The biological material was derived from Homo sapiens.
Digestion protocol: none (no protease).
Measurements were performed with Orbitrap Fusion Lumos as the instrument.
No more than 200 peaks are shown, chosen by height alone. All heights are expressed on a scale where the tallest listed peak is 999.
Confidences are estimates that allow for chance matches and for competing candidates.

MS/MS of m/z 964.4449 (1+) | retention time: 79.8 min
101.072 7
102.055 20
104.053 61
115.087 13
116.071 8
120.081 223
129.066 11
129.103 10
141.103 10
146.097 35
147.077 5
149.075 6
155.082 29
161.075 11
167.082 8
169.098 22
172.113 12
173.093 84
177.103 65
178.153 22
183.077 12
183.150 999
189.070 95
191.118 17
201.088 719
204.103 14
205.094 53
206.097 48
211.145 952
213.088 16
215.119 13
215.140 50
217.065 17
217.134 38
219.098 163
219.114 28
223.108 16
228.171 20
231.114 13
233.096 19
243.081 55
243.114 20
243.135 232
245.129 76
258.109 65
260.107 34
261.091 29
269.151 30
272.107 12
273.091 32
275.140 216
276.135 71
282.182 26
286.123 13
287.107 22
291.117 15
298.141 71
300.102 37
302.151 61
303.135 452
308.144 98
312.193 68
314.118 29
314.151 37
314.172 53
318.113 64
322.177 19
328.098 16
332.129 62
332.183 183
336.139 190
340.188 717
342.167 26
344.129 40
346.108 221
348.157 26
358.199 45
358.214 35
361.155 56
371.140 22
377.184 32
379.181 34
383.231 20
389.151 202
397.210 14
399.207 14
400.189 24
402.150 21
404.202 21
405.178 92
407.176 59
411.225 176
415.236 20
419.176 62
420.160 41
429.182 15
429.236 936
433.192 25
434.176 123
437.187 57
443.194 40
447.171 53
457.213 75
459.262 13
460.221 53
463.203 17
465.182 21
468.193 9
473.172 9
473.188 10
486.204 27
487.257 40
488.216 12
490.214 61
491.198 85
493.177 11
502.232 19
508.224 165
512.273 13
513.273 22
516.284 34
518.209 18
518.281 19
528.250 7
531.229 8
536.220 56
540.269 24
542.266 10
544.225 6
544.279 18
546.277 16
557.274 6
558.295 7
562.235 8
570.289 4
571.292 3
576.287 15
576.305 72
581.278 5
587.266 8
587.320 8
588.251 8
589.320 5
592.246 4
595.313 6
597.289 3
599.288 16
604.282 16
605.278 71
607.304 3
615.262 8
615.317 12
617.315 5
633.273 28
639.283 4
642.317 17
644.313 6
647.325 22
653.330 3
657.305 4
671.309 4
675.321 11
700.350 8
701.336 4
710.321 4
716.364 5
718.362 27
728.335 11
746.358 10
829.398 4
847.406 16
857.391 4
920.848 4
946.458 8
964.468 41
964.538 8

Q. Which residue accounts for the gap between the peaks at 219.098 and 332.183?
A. Spacing 113.085 -> leucine or isoleucine (L/I), residue mass 113.084.

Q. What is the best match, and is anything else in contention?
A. AEMGFPLEA
How sure: 99%
Close rivals: nothing close

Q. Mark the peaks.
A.
219.098	y2 +EA
332.183	y3 +L
429.236	y4 +P
576.305	y5 +F
201.088	b2 +AE
332.129	b3 +M
389.151	b4 +G
536.220	b5 +F
633.273	b6 +P
746.358	b7 +L
314.172	y3-H2O
411.225	y4-H2O
558.295	y5-H2O
615.317	y6-H2O
371.140	b4-H2O
518.209	b5-H2O
615.262	b6-H2O
857.391	b8-H2O
173.093	a2
361.155	a4
508.224	a5
605.278	a6
718.362	a7
300.102	int EMG-H2O
302.151	int GFP
318.113	int EMG
322.177	int PLE-H2O
336.139	int MGF
340.188	int PLE
358.214	int FPL
415.236	int GFPL
433.192	int MGFP
465.182	int EMGF
487.257	int FPLE
102.055	imm. E
104.053	imm. M
120.081	imm. F

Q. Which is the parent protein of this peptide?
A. Ubiquitin carboxyl-terminal hydrolase 13 (USP13, Q92995), residues 662 to 670.

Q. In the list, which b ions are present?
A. b2, b3, b4, b5, b6 and b7.